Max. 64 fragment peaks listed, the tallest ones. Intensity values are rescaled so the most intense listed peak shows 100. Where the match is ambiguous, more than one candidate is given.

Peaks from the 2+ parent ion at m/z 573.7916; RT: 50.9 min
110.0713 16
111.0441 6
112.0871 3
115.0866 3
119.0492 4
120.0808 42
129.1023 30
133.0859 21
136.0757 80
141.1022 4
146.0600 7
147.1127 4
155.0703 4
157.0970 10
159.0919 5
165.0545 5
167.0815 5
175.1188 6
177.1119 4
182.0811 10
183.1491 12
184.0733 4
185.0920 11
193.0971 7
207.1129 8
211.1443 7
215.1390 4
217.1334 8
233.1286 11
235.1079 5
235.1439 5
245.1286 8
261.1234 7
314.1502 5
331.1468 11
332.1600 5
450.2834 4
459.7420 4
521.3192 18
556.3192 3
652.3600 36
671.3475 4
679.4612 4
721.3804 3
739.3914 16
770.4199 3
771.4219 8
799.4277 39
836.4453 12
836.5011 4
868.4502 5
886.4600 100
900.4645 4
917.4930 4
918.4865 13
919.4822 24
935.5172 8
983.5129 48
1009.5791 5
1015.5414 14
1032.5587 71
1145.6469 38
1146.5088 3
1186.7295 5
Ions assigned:
450.2834: y3
521.3192: y4
652.3600: y5
799.4277: y6
886.4600: y7
983.5129: y8
261.1234: b2
868.4502: y7-18
233.1286: a2
157.0970: internal PS-28
167.0815: internal PS-18
185.0920: internal PS
207.1129: internal SF-28
235.1079: internal SF
314.1502: internal PSF-18
332.1600: internal PSF
112.0871: R-17 immonium
120.0808: F immonium
136.0757: Y immonium
Best hit: YPSFMAKRF - 99%
PTMs: none; Elemental formula: C55H79N13O12S; Theoretical neutral mass: 1145.5692 Da; Explained intensity: 50%; Backbone bonds with an ion: 6 of 8; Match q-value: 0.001; Taxon: Homo sapiens; Residues the ladder does not order: K7-F9

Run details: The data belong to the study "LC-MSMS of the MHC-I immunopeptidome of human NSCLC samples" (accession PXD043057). The sample is from Homo sapiens. The sample: material: lung tumor tissue; clinical group: non-small cell lung carcinoma; extract: MHC class I immunoprecipitation (W6/32), eluted peptides. These are peptides measured without any protease digest. The mass spectrometer used for acquisition was orbitrap.